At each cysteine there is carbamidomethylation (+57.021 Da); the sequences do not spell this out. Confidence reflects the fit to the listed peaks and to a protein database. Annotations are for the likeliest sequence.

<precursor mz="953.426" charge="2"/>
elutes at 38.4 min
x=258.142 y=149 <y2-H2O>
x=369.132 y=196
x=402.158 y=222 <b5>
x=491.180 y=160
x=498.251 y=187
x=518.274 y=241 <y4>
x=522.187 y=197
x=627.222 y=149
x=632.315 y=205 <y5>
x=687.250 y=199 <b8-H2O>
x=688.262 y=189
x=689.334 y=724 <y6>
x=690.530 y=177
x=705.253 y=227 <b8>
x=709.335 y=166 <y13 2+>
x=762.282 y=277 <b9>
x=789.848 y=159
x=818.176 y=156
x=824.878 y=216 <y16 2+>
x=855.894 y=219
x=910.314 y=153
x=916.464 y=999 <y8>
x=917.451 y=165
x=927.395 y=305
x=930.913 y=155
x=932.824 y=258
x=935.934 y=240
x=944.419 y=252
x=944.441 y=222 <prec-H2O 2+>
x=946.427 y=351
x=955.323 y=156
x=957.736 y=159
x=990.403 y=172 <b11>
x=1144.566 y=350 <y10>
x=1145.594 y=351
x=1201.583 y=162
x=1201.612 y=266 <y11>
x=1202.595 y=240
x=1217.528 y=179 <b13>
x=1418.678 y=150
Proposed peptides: {"DAAGSSSEGN(+0.98)LNLGNLEEK": 0.80, "DAAGSSSEGNLN(+0.98)LGNLEEK": 0.10}
Too few site-determining ions to place the modification firmly.

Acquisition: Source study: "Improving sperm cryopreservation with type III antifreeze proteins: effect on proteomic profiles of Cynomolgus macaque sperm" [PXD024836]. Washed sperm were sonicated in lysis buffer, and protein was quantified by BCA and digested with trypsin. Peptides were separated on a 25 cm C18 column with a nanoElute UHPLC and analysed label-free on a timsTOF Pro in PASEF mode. Conditions of this sample: organism: Macaca fascicularis; material: sperm. The enzyme used for digestion was trypsin. The mass spectrometer used for acquisition was timsTOF Pro.